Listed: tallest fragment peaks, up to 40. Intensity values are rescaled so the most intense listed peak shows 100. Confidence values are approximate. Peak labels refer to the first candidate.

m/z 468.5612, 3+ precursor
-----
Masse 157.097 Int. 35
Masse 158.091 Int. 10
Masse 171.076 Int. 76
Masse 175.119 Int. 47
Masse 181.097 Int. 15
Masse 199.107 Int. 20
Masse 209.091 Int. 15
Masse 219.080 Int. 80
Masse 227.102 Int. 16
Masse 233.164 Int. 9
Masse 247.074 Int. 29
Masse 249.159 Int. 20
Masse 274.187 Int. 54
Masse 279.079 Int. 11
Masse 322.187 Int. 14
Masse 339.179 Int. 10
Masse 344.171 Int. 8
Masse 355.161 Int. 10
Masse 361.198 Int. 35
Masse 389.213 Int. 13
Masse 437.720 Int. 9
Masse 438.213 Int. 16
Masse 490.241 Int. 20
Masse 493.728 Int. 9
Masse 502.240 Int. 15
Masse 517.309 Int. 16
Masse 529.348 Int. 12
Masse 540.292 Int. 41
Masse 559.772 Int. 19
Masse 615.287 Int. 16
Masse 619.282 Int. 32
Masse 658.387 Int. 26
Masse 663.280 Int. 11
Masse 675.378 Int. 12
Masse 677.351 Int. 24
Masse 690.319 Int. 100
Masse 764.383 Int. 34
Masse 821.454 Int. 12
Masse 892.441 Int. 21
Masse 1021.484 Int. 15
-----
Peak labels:
157.10	b2
158.09	y1-NH3
175.12	y1
322.19	y2
339.18	y5 2+
355.16	int PEQ
437.72	y7-H2O 2+
438.21	y7-NH3 2+
502.24	y8-H2O 2+
540.29	y4
559.77	y9 2+
615.29	b11 2+
677.35	y5
764.38	y6
892.44	y7
1021.48	y8
Putative peptide: GVEPEQSHAFFR
Est. probability: 99%
Elemental formula: C63H90N18O19 | Monoisotopic mass: 1402.6630 Da | Precursor mass error: -0.8 ppm | Cleavages seen: 9 of 11 | Order not shown by the fragments: G1-V2, A9-F10

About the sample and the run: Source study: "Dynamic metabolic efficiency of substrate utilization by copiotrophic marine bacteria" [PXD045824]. The study covers Alteromonas macleodii and Ruegeria pomeroyi DSS-3. Digestion: trypsin. Instrument used: Orbitrap Fusion.